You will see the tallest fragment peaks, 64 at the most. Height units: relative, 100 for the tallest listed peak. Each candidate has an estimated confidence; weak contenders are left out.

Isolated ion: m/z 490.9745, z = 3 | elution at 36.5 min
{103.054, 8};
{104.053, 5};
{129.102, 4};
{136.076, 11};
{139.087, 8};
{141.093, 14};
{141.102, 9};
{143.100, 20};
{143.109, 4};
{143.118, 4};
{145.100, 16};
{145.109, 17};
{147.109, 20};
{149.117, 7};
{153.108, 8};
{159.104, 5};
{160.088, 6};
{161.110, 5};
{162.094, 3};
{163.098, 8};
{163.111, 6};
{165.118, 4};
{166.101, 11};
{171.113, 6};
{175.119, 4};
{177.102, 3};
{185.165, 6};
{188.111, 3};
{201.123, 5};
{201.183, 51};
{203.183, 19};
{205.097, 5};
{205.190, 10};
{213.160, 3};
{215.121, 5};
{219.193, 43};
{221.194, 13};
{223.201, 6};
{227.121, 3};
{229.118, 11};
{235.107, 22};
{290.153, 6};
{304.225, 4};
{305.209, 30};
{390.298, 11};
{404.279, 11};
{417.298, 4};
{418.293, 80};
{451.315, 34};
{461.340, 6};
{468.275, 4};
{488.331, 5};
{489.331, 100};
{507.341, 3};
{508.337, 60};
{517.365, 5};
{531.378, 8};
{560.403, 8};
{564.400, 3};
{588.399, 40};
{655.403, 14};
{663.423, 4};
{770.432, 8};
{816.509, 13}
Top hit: (itraq8)-IAVLDFGK(itraq8) - 99%
Chemical formula: C55[13C]14H115N15[15N]2O17
Theoretical neutral mass: 1469.9067 Da
Explained intensity: 51%
Bond coverage: 7 of 7
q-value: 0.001
Protein: Amino acid transport system ATP-binding protein (MAE_62970, B0JLC0)
Protein positions: 224-231
Precursor neutral mass: 1469.902 Da
Identified fragments: {"y1+": 451.315, "y2+": 508.337, "y3+": 655.403, "y4+": 770.432, "b1+": 418.293, "b2+": 489.331, "b3+": 588.399, "b5+": 816.509, "a1+": 390.298, "a2+": 461.340, "a3+": 560.403, "int(AV-CO)": 143.118, "int(AV)": 171.113, "int(FG-CO)": 177.102, "int(VL-CO)": 185.165, "int(LD-CO)": 201.123, "int(FG)": 205.097, "int(VL)": 213.160, "int(LD)": 229.118, "cleaved tag": 305.209}

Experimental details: Taxonomy: Microcystis aeruginosa. Sample details: strain: FACHB-905; material: cells; medium: BG-11 with varied phosphorus; time: 7 days; mixed conditions: phosphorus 5.4 mg/L (2 replicates), 0.054 mg/L (3 replicates), 0 mg/L (3 replicates); fraction: SCX fraction 6. Cleaved with trypsin. The mass spectrometer used was Q Exactive HF, with HCD as the fragmentation method.